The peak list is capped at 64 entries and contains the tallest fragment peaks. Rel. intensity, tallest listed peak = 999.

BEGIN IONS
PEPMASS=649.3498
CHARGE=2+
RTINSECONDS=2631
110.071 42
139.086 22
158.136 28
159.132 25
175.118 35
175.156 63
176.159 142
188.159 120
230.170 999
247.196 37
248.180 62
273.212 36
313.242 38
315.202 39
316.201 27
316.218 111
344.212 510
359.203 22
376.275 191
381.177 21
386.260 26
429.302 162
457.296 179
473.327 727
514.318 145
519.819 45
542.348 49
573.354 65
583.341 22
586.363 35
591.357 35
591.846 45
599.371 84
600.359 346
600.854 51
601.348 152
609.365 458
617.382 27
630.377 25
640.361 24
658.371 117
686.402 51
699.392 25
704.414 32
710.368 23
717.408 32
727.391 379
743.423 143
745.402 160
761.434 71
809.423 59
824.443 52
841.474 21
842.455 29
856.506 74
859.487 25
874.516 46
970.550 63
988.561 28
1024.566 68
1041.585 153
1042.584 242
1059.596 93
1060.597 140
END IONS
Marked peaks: 376.28 is y1 +K(+229.16); 591.36 is y3 +NT; 344.21 is b1 +(+229.16)-N; 573.35 is y3-H2O; 856.51 is y6-H3PO4; 609.37 is b4-H3PO4; 824.44 is b6-H3PO4; 316.22 is a1; 600.36 is prec-H3PO4++; 230.17 is cleaved tag
Top candidate: (+229.16)-NS(+79.97)PVNTK(+229.16) 75%; (+229.16)-NSPVNT(+79.97)K(+229.16) 10%
Same sequence; the site is what is uncertain.
Protein match: Actin-related protein 2/3 complex subunit 5-like protein (ARPC5L, Q9BPX5) | Residues: 63-69 | Taxon: Homo sapiens

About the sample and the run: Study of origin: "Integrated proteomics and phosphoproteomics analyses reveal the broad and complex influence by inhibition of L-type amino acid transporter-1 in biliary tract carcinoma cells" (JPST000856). Sample organism: Homo sapiens. The digestion used trypsin. MS used: Q Exactive.